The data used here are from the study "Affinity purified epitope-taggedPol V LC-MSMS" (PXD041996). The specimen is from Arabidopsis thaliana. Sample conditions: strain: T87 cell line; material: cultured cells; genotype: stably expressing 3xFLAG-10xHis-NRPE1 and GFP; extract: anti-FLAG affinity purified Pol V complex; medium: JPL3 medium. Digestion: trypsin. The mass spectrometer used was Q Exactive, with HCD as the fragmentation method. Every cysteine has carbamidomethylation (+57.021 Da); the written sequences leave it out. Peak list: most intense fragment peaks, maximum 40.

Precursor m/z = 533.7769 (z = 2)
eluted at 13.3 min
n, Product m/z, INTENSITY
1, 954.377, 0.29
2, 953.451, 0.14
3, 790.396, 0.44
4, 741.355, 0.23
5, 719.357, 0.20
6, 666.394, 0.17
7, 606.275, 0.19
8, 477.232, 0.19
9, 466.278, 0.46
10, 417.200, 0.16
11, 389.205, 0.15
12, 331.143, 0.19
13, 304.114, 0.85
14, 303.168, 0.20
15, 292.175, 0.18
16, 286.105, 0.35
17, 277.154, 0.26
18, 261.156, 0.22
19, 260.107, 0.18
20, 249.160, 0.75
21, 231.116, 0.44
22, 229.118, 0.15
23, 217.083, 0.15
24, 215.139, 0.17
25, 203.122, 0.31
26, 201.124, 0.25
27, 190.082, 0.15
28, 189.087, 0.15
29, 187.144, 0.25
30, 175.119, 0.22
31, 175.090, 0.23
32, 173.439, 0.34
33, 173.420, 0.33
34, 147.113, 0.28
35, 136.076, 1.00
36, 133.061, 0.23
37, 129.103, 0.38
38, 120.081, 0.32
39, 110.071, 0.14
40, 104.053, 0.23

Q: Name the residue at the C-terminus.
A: That is lysine (K).

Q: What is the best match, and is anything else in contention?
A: LYAIESENK, very strong, 99%

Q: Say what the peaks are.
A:
y1	147.113
y2	261.156
y4	477.232
y5	606.275
y6	719.357
y7	790.396
y8	953.451
b2	277.154
y1-H2O	129.103
a2	249.160
imm Y	136.076

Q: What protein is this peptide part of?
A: Glutathione S-transferase 3, mitochondrial (At1g65820, F4IBL0), residues 47 to 55; the same sequence is also encoded elsewhere (other genes: 2).

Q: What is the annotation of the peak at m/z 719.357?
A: m/z 719.357: y6, the last 6 residues (IESENK), charge 1+.

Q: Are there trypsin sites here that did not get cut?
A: Count: 0.